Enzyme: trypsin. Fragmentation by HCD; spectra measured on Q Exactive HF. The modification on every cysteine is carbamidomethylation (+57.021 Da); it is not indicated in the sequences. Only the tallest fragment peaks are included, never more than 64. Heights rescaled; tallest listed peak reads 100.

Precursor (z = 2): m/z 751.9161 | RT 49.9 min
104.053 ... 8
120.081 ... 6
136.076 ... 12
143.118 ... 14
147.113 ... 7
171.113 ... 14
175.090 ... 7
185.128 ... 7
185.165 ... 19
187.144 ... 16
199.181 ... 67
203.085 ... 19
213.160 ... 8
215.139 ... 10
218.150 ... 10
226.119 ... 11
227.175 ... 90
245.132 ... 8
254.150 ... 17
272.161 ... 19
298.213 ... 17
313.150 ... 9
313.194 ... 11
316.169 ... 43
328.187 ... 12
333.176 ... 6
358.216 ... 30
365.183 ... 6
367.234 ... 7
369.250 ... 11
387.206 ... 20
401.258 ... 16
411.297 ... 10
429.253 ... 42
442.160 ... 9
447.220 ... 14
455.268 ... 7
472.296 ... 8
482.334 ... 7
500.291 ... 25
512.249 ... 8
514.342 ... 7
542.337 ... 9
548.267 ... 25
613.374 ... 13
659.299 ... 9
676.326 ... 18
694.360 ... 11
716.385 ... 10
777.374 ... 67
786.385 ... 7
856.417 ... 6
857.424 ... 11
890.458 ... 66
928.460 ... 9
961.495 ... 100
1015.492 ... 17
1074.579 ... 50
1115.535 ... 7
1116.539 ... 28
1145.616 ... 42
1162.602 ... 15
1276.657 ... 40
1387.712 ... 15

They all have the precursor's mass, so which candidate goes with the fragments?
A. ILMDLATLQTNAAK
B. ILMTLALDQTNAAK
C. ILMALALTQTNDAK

C, sequence ILMALALTQTNDAK. Matched b and y ions stand at 6 for A, 6 for B and 17 for C.

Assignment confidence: confident
Fragment assignments:
  104.053 imm(M)
  147.113 y1
  175.090 int MA-CO
  185.128 int AL
  187.144 int LT-CO
  199.181 a2
  203.085 int MA
  215.139 int LT
  218.150 y2
  227.175 b2
  245.132 int LM
  298.213 int LAL
  316.169 int LMA
  333.176 y3
  358.216 b3
  369.250 int ALAL
  387.206 int MALA
  401.258 a4
  429.253 b4
  447.220 y4
  514.342 a5
  542.337 b5
  548.267 y5
  613.374 b6
  659.299 y6-NH3
  676.326 y6
  777.374 y7
  890.458 y8
  961.495 y9
  1074.579 y10
  1145.616 y11
  1276.657 y12